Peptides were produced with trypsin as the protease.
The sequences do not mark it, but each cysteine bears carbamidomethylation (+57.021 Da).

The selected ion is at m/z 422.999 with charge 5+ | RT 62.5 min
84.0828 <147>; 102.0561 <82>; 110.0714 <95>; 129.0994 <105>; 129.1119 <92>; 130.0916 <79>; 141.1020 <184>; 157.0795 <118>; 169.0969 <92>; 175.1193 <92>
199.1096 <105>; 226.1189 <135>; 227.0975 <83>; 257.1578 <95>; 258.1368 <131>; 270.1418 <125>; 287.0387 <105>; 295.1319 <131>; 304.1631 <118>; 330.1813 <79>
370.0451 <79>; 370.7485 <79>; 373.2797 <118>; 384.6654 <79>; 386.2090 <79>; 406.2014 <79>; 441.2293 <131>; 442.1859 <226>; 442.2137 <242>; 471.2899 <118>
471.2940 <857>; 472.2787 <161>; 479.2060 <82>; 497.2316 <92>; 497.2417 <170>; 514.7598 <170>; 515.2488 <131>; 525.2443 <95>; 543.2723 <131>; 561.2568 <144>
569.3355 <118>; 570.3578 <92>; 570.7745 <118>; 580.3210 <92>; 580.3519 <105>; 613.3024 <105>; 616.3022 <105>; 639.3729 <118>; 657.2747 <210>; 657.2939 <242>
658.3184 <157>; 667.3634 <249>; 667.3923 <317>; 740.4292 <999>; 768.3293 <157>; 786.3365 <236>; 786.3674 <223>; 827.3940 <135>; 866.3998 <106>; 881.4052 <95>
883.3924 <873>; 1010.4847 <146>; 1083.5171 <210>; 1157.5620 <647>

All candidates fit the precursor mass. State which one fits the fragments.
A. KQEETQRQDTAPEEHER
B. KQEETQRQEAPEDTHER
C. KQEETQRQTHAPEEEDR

Option B: KQEETQRQEAPEDTHER. Matching b and y ions: 8 for A, 12 for B and 6 for C.

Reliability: confident
Marked peaks: {"175.1193": "y1", "304.1631": "y2", "657.2939": "y5", "786.3365": "y6", "883.3924": "y7", "295.1319": "y7³⁺", "257.1578": "b2", "386.2090": "b3", "515.2488": "b4", "616.3022": "b5", "514.7598": "b8²⁺", "1157.5620": "b9", "525.2443": "y4-NH3", "768.3293": "y6-H2O", "384.6654": "y6-H2O²⁺", "497.2316": "b4-H2O", "442.2137": "b7-NH3²⁺", "1010.4847": "b8-H2O", "570.7745": "b9-NH3²⁺", "102.0561": "imm E", "110.0714": "imm H"}